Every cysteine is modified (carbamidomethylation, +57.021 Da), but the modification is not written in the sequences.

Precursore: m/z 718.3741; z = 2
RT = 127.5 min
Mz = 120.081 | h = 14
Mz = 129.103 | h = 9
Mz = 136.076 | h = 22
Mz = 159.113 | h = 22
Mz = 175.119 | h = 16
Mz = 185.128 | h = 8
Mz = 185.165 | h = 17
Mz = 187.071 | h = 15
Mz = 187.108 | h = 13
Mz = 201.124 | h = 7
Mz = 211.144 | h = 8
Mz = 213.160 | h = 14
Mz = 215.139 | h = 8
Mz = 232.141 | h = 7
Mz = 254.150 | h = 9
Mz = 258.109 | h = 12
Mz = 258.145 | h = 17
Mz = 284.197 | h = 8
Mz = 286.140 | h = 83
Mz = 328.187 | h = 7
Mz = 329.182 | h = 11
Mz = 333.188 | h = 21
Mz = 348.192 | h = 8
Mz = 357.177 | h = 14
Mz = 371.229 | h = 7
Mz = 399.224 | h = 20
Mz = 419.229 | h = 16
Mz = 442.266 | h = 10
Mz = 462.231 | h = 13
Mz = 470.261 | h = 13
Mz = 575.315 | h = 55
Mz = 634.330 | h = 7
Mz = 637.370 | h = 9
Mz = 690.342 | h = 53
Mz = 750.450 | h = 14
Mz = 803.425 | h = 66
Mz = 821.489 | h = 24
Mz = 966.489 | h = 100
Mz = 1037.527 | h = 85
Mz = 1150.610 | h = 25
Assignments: y1 = 175.12 | y2 = 232.14 | y3 = 333.19 | y4 = 462.23 | y5 = 575.32 | y6 = 690.34 | y7 = 803.43 | y8 = 966.49 | y9 = 1037.53 | y10 = 1150.61 | b2 = 187.07 | b3 = 286.14 | b4 = 399.22 | b5 = 470.26 | a3 = 258.15 | a4 = 371.23 | a5 = 442.27 | LA internal = 185.13 | VL-CO internal = 185.17 | VL internal = 213.16 | VLA internal = 284.20 | DVL internal = 328.19 | LAY internal = 348.19 | Imm-Y = 136.08
Candidate peptides:
- ADVLAYLDLETGR (secure, 99%)
Modified residues: none
Chemical formula: C63H102N16O22
Theoretical neutral mass: 1434.7355 Da
Matched intensity: 78%
Bond coverage: 11 of 12
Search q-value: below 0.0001
Protein match: Amine oxidase (aoc2, A0A8C4DNA7)
Position in protein: 100-112
Species: Dicentrarchus labrax
Residues the ladder does not order: A1-D2

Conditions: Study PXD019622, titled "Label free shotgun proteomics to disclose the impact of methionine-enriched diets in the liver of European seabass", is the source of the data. Sample source (organism): Dicentrarchus labrax. Peptides were produced with trypsin as the protease. MS used: Q Exactive.